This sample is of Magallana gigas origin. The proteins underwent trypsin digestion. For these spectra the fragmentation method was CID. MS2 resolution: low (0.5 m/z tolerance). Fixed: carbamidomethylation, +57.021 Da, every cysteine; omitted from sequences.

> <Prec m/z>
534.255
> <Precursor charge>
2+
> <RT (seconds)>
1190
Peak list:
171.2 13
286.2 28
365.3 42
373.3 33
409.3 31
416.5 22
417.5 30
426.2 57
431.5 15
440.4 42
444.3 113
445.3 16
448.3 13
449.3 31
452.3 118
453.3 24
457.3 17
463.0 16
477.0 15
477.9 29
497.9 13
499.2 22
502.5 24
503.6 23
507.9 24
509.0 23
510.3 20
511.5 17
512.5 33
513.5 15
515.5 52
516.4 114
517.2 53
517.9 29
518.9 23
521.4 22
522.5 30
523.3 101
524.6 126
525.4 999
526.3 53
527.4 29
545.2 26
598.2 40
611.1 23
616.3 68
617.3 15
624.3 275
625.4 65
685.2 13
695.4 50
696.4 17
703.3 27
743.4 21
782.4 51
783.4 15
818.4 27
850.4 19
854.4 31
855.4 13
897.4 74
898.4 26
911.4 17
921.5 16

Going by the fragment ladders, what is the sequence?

The precursor appears at m/z 534.255 with charge 2+; its neutral mass is 1066.495 Da.

y series, C-terminal residue first, counted from water plus a proton (19.018):
y? 365.3: +346.3 = a gap consistent with C(+57.02) + W
y? 452.3: +87.0 = S
y? 523.3: +71.0 = A
y? 624.3: +101.0 = T
y? 695.4: +71.1 = A
y? 782.4: +87.0 = S
y? 897.4: +115.0 = D
Gap between the last y ion and the whole peptide (MH+): 170.1 = a gap consistent with A + V, or G + L/I

We read the b series from the N-terminus, starting from a proton (1.007):
b? 286.2: +285.2 = a gap consistent with E + R, or V + W
b? 373.3: +87.1 = S
b? 444.3: +71.0 = A
b? 545.2: +100.9 = T
b? 616.3: +71.1 = A
b? 703.3: +87.0 = S
b? 850.4: +147.1 = a gap consistent with F, or M(+15.99)
b? 921.5: +71.1 = A
Beyond the last b ion, up to the whole peptide (MH+, less water): 128.0 = K/Q

Together the steps give [gap 170.1]DSATAS[gap 147.1]A(K/Q), with each open stretch written as its mass.

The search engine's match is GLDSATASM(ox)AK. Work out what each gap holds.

The gap of 170.1 is GL, calculated 170.106.
The gap of 147.1 is M(ox), calculated 147.035.
Peptide mass: 1066.496 Da (calculated).

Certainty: firm
Fragment matches: 365.3 -> y3+, 452.3 -> y4+, 523.3 -> y5+, 624.3 -> y6+, 695.4 -> y7+, 782.4 -> y8+, 897.4 -> y9+, 449.3 -> y9++, 286.2 -> b3+, 373.3 -> b4+, 444.3 -> b5+, 545.2 -> b6+, 616.3 -> b7+, 703.3 -> b8+, 850.4 -> b9+, 921.5 -> b10+, 426.2 -> b5-H2O+, 598.2 -> b7-H2O+, 525.4 -> precursor-H2O++, 445.3 -> b5+ 13C, 453.3 -> y4+ 13C, 617.3 -> b7+ 13C, 625.4 -> y6+ 13C, 696.4 -> y7+ 13C, 783.4 -> y8+ 13C, 898.4 -> y9+ 13C